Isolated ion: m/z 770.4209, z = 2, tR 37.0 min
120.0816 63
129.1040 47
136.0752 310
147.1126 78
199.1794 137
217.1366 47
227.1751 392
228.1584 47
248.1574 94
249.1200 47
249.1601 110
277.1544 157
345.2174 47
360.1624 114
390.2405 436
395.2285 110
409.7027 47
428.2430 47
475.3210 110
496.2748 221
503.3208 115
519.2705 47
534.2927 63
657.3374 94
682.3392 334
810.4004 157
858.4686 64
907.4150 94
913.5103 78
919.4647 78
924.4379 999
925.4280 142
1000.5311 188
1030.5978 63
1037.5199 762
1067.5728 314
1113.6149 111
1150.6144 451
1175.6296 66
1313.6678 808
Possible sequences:
- LLYLLNQGETFTK (confidence 0.99)
Calculated monoisotopic mass: 1538.8344 Da | Matched intensity: 78% | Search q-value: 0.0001 | Precursor neutral mass: 1538.827 Da
Peak assignments: 924.4379 = y(8), 1313.6678 = y(11), 1037.5199 = y(9), 1150.6144 = y(10), 390.2405 = b(3), 227.1751 = b(2), 682.3392 = y(6), 136.0752 = imm. Y, 496.2748 = y(4), 277.1544 = int. LY, 810.4004 = y(7), 199.1794 = a(2), 503.3208 = b(4), 249.1601 = int. LY-CO, 395.2285 = y(3), 248.1574 = y(2), 657.3374 = y(11)++, 907.4150 = y(8)-NH3, 147.1126 = y(1), 120.0816 = imm. F, 519.2705 = y(9)++

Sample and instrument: The specimen is from Actinidia chinensis. Experimental condition: material: extracellular vesicles from pollen; treatment: germinated pollen; medium: germination medium (10% sucrose, boric acid, calcium nitrate). The peptides result from digestion with trypsin. The peptides were measured on TripleTOF 6600.